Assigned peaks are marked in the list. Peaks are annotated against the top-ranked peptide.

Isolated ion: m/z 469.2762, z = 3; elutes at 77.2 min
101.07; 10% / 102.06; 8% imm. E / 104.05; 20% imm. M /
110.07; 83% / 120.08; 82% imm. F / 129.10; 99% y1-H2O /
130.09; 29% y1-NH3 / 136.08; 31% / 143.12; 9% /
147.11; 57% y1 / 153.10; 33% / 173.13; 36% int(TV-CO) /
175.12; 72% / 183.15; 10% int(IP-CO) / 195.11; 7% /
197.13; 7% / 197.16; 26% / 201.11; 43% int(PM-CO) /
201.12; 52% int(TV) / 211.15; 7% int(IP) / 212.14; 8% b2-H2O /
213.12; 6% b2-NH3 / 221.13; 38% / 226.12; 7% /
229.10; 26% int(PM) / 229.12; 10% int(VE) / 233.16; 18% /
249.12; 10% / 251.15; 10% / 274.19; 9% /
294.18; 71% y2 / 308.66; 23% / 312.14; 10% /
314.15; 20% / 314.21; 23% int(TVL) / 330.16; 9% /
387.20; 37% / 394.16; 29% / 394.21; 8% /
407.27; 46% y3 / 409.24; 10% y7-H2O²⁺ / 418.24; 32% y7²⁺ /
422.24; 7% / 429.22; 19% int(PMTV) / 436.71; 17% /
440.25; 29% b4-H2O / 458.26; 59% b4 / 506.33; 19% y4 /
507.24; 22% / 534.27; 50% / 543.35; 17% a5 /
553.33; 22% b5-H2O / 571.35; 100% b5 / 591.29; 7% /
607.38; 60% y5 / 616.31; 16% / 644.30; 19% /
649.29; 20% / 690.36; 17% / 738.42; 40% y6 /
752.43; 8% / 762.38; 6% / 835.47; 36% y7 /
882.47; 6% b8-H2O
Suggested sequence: KTVEIPMTVLFK
How sure: 99%
Calculated monoisotopic mass: 1404.8051 Da | Error: +1.2 ppm | Protein: Lipid/polyisoprenoid-binding YceI-like domain-containing protein (MXAN_7382, Q1CVT4) | Residues: 134-145 | Measured neutral mass: 1404.807 Da | Order not shown by the fragments: K1-E4

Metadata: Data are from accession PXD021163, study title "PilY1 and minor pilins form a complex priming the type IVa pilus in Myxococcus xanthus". Biological source: Myxococcus xanthus DK 1622. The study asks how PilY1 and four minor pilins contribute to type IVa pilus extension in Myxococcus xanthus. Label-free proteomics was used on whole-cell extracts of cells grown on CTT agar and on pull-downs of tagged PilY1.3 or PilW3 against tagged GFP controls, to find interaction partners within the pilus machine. Proteins were proteolysed with trypsin. Spectrometer: Q Exactive.